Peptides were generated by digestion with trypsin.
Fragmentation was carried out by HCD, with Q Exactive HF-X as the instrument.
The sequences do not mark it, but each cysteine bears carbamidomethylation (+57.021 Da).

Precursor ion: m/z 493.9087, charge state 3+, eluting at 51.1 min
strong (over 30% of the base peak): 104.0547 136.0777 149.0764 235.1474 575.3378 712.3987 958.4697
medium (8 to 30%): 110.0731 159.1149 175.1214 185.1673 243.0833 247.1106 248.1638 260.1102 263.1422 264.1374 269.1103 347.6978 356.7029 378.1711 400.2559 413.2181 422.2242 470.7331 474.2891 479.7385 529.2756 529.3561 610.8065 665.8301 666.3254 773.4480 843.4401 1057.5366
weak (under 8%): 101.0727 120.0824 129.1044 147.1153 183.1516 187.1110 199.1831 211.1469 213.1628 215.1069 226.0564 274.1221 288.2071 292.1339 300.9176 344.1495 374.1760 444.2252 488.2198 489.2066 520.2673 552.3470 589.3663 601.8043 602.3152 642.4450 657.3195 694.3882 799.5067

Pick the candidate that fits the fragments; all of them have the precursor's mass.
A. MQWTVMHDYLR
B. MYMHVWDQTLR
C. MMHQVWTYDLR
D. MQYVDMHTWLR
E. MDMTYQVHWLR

Select D (MQYVDMHTWLR). Matched b and y fragment ions: 4 for A, 2 for B, 2 for C, 14 for D and 3 for E.

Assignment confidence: 99%
Ion assignments:
- 104.05: Imm-M
- 575.34: y4
- 958.47: y7
- 136.08: Imm-Y
- 235.15: int(YV-CO)
- 712.40: y5
- 260.11: b2
- 666.33: y10-NH3++
- 479.74: y7++
- 610.81: y9++
- 110.07: Imm-H
- 175.12: y1
- 529.28: y8++
- 356.70: y5++
- 474.29: y3
- 378.17: int(YVD)
- 422.22: y6++
- 843.44: y6
- 243.08: b2-NH3
- 665.83: y10-H2O++
- 413.22: y6-H2O++
- 347.70: y5-H2O++
- 1057.54: y8
- 263.14: int(YV)
- 269.11: int(MH)
- 264.14: int(QY-CO)
- 470.73: y7-H2O++
- 288.21: y2
- 215.11: int(VD)
- 601.80: y9-H2O++
- 187.11: int(VD-CO)
- 520.27: y8-H2O++
- 101.07: Imm-Q
- 292.13: int(QY)
- 694.39: y5-H2O